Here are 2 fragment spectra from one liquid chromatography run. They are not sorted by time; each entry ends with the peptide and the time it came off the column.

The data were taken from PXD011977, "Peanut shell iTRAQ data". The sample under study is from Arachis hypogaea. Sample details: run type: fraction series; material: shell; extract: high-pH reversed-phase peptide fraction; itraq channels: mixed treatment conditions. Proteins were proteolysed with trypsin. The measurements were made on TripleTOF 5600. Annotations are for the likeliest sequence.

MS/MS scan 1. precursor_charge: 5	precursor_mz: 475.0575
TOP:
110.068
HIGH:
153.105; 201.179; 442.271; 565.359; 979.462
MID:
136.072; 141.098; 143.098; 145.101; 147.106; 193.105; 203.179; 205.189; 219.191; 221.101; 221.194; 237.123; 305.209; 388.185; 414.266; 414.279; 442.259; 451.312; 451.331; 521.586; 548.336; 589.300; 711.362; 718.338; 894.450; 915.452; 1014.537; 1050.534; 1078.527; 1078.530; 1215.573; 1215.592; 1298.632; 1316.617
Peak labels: 451.312 y1 +K[+304.2054]; 565.359 y2 +N; 442.271 b1 +[+304.2054]-H; 589.300 b2 +M[+15.9949]; 718.338 b3 +E; 388.185 b4²⁺ +G; 979.462 b6 +FG; 1078.530 b7 +V; 1215.592 b8 +H; 1316.617 b9 +T; 548.336 y2-NH3; 915.452 b6-CH4SO; 1298.632 b9-H2O; 414.279 a1; 1050.534 a7; 136.072 Imm-Y; 305.209 tag ion
Candidates, best first:
#1 [+304.2054]-HM[+15.9949]EGFGVHTYTLLNK[+304.2054], 99%
Elution time: 18.0 minutes

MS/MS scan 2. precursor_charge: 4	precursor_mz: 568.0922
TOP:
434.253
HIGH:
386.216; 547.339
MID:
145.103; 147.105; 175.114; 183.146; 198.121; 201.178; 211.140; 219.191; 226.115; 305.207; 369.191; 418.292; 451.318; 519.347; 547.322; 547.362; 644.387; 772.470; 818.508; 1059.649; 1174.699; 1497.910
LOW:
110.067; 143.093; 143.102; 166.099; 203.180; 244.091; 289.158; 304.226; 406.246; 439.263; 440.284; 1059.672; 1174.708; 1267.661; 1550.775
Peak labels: 289.158 y3 +GGR; 386.216 y4 +P; 818.508 y5 +K[+304.2054]; 1059.649 y7 +QL; 1174.699 y8 +D; 1497.910 y11 +PLI; 434.253 b1 +[+304.2054]-E; 547.339 b2 +I; 644.387 b3 +P; 369.191 y4-NH3; 519.347 a2; 198.121 int. PQ-CO; 226.115 int. PQ; 244.091 int. DQ
Candidates, best first:
#1 [+304.2054]-EIPQPLIDQLK[+304.2054]PGGR, 99%
Elution time: 27.9 minutes